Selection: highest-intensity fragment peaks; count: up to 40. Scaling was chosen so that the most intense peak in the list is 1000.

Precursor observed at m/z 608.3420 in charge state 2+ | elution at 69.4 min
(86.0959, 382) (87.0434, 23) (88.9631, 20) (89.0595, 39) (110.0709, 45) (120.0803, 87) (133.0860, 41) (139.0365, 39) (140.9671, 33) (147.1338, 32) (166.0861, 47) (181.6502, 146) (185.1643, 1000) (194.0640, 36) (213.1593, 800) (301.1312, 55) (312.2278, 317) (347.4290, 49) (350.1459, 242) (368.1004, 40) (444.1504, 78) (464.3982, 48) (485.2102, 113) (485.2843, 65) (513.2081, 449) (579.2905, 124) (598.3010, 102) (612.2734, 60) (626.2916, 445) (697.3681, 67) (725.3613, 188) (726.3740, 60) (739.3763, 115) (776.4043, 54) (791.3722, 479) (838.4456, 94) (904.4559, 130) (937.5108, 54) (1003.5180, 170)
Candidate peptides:
#1 IVVIPDHYIF (near certain)
Calculated monoisotopic mass: 1214.6699 Da
Mass error: -0.4 ppm
Bond coverage: 6 of 9
Precursor neutral mass: 1214.669 Da
Residues whose order the peaks leave open: I1-V2, P5-D6, H7-Y8
Fragment annotation:
86.0959 L/I immonium
110.0709 H immonium
120.0803 F immonium
166.0861 y1
185.1643 a2
213.1593 b2
301.1312 int(HY)
312.2278 b3
350.1459 int(PDH)
513.2081 int(PDHY)
579.2905 y4
626.2916 int(PDHYI)
791.3722 y6
904.4559 y7
937.5108 b8
1003.5180 y8

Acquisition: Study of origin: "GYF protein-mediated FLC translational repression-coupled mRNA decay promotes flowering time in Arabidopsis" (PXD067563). Source organism: Arabidopsis thaliana. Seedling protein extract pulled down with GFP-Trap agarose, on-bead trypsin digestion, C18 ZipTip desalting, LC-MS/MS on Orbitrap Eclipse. Sample conditions: material: seedlings; time: 1 week old; genotype: gyf-1 complemented with pGYF1-GYF1-GFP; treatment: GFP-Trap pull-down; extract: GFP-Trap immunoprecipitate, on-bead digest. The protease here was trypsin. Measured on Orbitrap Eclipse (HCD).